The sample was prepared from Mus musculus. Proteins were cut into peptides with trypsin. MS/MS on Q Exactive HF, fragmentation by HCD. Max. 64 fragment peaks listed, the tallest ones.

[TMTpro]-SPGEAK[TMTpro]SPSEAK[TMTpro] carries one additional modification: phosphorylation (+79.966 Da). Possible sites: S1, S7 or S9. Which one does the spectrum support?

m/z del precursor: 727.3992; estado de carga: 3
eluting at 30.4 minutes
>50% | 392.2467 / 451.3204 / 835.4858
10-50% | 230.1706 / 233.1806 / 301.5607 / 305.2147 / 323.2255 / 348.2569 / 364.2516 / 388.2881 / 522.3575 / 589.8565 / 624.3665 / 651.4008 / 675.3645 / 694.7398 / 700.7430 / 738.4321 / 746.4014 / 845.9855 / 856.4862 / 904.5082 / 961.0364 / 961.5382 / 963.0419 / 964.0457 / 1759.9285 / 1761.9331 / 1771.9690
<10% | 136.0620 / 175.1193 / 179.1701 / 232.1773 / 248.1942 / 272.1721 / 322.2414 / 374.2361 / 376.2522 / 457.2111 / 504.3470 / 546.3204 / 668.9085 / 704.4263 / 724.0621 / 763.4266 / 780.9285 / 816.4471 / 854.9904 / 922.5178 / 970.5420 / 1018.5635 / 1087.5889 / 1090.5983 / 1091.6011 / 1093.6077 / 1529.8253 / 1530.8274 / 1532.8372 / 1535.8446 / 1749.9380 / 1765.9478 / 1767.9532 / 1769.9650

y(4) at 738.4321 and y(5) at 835.4858 can be matched with the modification on S7, but not with it on S9. It is S7, and not S1, that fits b(1) at 392.2467, b(6)^2 at 589.8565 and b(4) at 675.3645. Modified at S7: [TMTpro]-SPGEAK[TMTpro]S[Phospho]PSEAK[TMTpro].

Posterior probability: 99%
Peak assignments:
- 392.2467: b(1)
- 835.4858: y(5)
- 451.3204: y(1)
- 522.3575: y(2)
- 624.3665: b(7)-H3PO4^2
- 305.2147: whole tag
- 694.7398: parent-H3PO4^3
- 675.3645: b(4)
- 845.9855: y(11)-H3PO4^2
- 364.2516: a(1)
- 651.4008: y(3)
- 904.5082: y(6)-H3PO4
- 738.4321: y(4)
- 589.8565: b(6)^2
- 746.4014: b(5)
- 704.4263: y(8)-H3PO4^2
- 546.3204: b(3)
- 780.9285: b(10)-H3PO4^2
- 816.4471: b(11)-H3PO4^2
- 668.9085: y(7)-H3PO4^2
- 504.3470: y(2)-H2O
- 1090.5983: parent^2